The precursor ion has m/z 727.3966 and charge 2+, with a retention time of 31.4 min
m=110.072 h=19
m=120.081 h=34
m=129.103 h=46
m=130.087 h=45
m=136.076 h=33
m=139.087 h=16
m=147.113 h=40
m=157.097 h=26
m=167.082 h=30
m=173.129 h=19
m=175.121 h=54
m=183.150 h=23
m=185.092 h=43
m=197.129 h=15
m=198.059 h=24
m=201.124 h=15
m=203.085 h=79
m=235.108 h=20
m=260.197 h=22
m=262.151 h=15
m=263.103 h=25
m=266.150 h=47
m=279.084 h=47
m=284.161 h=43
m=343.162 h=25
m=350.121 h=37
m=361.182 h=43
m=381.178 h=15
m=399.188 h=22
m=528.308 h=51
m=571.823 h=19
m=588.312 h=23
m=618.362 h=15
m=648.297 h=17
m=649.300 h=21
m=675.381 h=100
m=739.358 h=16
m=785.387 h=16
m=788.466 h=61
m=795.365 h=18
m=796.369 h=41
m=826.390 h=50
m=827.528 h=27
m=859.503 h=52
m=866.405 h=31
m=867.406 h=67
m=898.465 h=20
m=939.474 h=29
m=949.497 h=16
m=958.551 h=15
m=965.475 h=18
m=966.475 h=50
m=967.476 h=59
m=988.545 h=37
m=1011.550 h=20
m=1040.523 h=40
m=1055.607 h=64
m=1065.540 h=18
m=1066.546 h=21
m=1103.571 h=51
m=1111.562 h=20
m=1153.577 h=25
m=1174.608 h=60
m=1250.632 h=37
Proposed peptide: (-17.03)-QSLSPMSQRPVLK, fairly high, 90%
Modified residues: cyclisation to pyroglutamate on the N-terminus
Molecular formula: C63H108N18O19S
Theoretical neutral mass: 1452.7759 Da
Precursor mass error: +1.9 ppm
Intensity explained: 18%
Backbone bonds with an ion: 5 of 12
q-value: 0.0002
Taxon: Homo sapiens
Measured neutral mass: 1452.779 Da
Ion assignments:
m=110.072 h=19 [unknown]
m=120.081 h=34 [unknown]
m=129.103 h=46 [y1-H2O]
m=130.087 h=45 [y1-NH3]
m=136.076 h=33 [unknown]
m=139.087 h=16 [unknown]
m=147.113 h=40 [y1]
m=157.097 h=26 [unknown]
m=167.082 h=30 [unknown]
m=173.129 h=19 [unknown]
m=175.121 h=54 [unknown]
m=183.150 h=23 [unknown]
m=185.092 h=43 [unknown]
m=197.129 h=15 [unknown]
m=198.059 h=24 [unknown]
m=201.124 h=15 [unknown]
m=203.085 h=79 [unknown]
m=235.108 h=20 [unknown]
m=260.197 h=22 [y2]
m=262.151 h=15 [unknown]
m=263.103 h=25 [unknown]
m=266.150 h=47 [unknown]
m=279.084 h=47 [unknown]
m=284.161 h=43 [a3]
m=343.162 h=25 [unknown]
m=350.121 h=37 [unknown]
m=361.182 h=43 [unknown]
m=381.178 h=15 [b4-H2O]
m=399.188 h=22 [b4]
m=528.308 h=51 [y9 2+]
m=571.823 h=19 [y10 2+]
m=588.312 h=23 [unknown]
m=618.362 h=15 [unknown]
m=648.297 h=17 [unknown]
m=649.300 h=21 [unknown]
m=675.381 h=100 [unknown]
m=739.358 h=16 [unknown]
m=785.387 h=16 [unknown]
m=788.466 h=61 [unknown]
m=795.365 h=18 [unknown]
m=796.369 h=41 [unknown]
m=826.390 h=50 [unknown]
m=827.528 h=27 [unknown]
m=859.503 h=52 [unknown]
m=866.405 h=31 [unknown]
m=867.406 h=67 [unknown]
m=898.465 h=20 [unknown]
m=939.474 h=29 [unknown]
m=949.497 h=16 [unknown]
m=958.551 h=15 [y8]
m=965.475 h=18 [unknown]
m=966.475 h=50 [unknown]
m=967.476 h=59 [unknown]
m=988.545 h=37 [unknown]
m=1011.550 h=20 [unknown]
m=1040.523 h=40 [unknown]
m=1055.607 h=64 [y9]
m=1065.540 h=18 [unknown]
m=1066.546 h=21 [unknown]
m=1103.571 h=51 [unknown]
m=1111.562 h=20 [unknown]
m=1153.577 h=25 [unknown]
m=1174.608 h=60 [unknown]
m=1250.632 h=37 [unknown]
Likely interfering peptide: TTPSVVAFTADGER (2+, m/z 725.86): y1 = 175.121 | y3 = 361.182 | y6 = 648.297 | y7 = 795.365 | y8 = 866.405 | y9 = 965.475

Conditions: Material from Homo sapiens was analysed. Recorded for this sample: strain: HEK293T; material: cells; treatment: bait: NME4. Digest: trypsin. Instrument = Q Exactive HF; fragmentation = HCD.